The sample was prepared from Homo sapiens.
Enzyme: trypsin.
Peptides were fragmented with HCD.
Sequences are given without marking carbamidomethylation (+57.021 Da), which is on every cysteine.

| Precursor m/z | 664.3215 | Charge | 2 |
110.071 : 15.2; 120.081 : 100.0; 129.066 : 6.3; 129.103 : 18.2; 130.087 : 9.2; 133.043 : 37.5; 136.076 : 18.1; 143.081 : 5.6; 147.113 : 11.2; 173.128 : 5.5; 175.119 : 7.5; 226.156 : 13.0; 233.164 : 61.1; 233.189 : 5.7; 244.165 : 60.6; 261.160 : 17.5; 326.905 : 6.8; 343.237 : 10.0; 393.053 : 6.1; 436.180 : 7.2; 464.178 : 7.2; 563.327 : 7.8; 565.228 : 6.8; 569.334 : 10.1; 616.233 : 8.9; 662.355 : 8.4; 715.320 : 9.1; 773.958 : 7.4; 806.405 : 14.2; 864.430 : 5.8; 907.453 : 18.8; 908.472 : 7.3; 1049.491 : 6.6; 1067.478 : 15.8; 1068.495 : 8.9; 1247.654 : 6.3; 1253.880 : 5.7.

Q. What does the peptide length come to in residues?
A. 12 residues long.

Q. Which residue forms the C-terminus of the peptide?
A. Lysine, written K.

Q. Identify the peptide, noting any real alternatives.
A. FLCTGADGYVPK
Chance of being right: 99%

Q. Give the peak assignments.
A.
147.113	y1
244.165	y2
343.237	y3
563.327	y5
806.405	y8
907.453	y9
1067.478	y10
261.160	b2
129.103	y1-H2O
130.087	y1-NH3
226.156	y2-H2O
233.164	a2
129.066	internal-GA
120.081	imm F
133.043	imm C(cam)
136.076	imm Y

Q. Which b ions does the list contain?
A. b2.

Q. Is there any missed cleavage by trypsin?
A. No missed sites.

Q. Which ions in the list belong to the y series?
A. y1, y2, y3, y5, y8, y9 and y10.